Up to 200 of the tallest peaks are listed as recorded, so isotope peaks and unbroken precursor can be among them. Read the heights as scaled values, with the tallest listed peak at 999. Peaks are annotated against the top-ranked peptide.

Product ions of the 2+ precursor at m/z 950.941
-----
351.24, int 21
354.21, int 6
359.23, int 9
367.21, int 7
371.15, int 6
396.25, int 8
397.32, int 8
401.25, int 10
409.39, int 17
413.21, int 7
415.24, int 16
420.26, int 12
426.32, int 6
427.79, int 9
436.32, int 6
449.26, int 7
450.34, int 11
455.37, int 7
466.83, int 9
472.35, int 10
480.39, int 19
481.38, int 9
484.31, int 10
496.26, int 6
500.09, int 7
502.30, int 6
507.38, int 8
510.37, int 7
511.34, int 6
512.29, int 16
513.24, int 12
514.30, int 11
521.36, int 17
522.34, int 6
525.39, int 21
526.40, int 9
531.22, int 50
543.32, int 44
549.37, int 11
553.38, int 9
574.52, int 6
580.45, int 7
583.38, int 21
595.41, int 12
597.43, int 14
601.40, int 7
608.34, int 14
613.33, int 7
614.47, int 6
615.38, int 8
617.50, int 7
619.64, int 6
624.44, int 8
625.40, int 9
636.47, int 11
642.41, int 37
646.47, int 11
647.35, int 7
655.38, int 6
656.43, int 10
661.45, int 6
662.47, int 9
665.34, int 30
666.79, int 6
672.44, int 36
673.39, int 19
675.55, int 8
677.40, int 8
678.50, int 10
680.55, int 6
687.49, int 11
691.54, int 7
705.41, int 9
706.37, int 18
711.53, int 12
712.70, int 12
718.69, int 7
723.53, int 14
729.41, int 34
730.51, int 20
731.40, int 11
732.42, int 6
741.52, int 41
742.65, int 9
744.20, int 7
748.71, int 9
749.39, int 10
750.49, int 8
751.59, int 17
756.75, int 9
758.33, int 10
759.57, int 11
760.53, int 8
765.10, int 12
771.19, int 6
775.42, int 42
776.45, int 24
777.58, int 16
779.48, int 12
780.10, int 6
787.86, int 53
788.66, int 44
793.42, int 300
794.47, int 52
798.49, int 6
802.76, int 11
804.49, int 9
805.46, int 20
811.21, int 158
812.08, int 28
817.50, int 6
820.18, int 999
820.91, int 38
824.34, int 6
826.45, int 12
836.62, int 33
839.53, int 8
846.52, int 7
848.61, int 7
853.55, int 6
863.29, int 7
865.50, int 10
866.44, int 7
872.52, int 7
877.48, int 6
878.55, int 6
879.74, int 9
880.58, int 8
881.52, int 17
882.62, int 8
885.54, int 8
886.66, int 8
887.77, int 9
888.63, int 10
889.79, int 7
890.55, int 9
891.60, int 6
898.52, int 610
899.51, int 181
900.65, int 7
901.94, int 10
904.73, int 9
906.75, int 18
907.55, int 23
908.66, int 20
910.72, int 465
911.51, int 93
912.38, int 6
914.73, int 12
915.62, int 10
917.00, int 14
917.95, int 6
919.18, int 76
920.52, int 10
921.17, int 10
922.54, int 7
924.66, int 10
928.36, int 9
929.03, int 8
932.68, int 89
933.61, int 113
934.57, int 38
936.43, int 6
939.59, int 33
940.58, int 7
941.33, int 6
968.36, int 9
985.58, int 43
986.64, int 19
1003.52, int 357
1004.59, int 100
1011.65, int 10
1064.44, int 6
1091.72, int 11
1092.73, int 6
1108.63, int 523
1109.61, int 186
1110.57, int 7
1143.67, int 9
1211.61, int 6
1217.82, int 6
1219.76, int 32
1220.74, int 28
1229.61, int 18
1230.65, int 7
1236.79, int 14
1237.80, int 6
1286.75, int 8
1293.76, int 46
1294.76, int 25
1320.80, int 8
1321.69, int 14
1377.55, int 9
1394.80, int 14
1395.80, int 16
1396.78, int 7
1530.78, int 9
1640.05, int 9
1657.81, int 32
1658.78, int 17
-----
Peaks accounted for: 672.44: y(6) | 898.52: y(8) +PE | 1108.63: y(10) +PI | 1293.76: y(12) +GQ | 820.18: y(15)^2+ +PM[Oxidation]T | 665.34: b(6) | 793.42: b(7) +Q | 1003.52: b(9) +PI | 1657.81: b(15) | 1219.76: y(11)-17 | 811.21: y(15)-18^2+ | 775.42: b(7)-18 | 985.58: b(9)-18 | 673.39: y(6) 13C | 794.47: b(7) 13C | 899.51: y(8) 13C | 986.64: b(9)-18 13C | 1004.59: b(9) 13C | 1109.61: y(10) 13C | 1220.74: y(11)-17 13C | 1294.76: y(12) 13C | 1658.78: b(15) 13C
Shortlist:
1. FDPM[Oxidation]TGQPIPEGNEQPK (confidence 99%)
PTMs: oxidation on M4 | Monoisotopic mass: 1899.8673 Da | Intensity explained: 57% | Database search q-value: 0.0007 | Protein match: Uncharacterized protein (SAMN02745229_04003, A0A1M6G0C2) | Protein positions: 3-19 | Species: Butyrivibrio fibrisolvens | Observed mass: 1899.867 Da

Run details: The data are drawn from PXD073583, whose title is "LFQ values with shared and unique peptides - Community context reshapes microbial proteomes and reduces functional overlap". Cell pellets sonicated, proteins separated by SDS-PAGE with in-gel digestion, or S-Trap plus basic pH reversed-phase fractionation for pairwise pellets; supernatants enriched with StrataClean beads then gel. C18 nanoLC, CID data-dependent MS/MS on LTQ Orbitrap, Velos Pro or Elite. Sample details: medium: YCFA medium. The enzyme used for digestion was trypsin. Fragmentation | CID. Low-resolution MS/MS; allow 0.5 m/z on fragment masses.